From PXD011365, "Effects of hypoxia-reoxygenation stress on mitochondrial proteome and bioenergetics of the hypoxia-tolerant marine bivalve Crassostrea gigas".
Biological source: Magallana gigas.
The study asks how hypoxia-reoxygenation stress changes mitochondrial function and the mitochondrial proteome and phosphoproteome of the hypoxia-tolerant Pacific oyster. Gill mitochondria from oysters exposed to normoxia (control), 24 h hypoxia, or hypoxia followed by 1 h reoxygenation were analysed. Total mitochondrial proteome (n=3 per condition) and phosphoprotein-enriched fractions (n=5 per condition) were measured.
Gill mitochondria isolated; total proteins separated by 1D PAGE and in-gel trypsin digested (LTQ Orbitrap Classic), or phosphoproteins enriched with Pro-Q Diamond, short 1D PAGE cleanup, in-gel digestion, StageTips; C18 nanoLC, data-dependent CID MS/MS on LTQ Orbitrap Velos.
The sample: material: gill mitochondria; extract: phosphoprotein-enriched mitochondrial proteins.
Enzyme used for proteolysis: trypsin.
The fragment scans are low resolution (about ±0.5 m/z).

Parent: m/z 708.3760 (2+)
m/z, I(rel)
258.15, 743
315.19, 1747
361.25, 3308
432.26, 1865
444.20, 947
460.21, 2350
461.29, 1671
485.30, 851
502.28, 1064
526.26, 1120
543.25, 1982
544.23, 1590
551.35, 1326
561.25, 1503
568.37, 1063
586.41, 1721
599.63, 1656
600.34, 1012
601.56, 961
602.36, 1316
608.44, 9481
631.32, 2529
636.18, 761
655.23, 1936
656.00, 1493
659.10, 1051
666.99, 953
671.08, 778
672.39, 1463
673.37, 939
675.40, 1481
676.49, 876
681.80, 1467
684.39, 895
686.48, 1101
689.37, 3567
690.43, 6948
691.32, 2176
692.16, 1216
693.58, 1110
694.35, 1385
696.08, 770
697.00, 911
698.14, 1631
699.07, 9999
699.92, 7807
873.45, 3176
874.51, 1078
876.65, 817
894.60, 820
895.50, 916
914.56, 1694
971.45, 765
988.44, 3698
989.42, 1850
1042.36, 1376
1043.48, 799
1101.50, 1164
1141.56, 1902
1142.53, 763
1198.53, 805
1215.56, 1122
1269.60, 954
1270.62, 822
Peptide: SINLDNKEQVQK
Reliability: 99%
Precursor error: -2.9 ppm
Intensity explained: 44%
Bond coverage: 9 of 11
Order taken from the database: S1-I2, N6-K7
Matched peaks:
258.15: y2-NH3
315.19: b3
485.30: y4-NH3
502.28: y4
526.26: b5-NH3
543.25: b5
551.35: y9²⁺
608.44: y10²⁺
631.32: y5
699.07: prec-H2O²⁺
873.45: y7
874.51: y7 iso1
914.56: b8
971.45: y8-NH3
988.44: y8
989.42: y8 iso1
1042.36: b9
1043.48: b9 iso1
1101.50: y9
1141.56: b10
1142.53: b10 iso1
1215.56: y10
1269.60: b11
1270.62: b11 iso1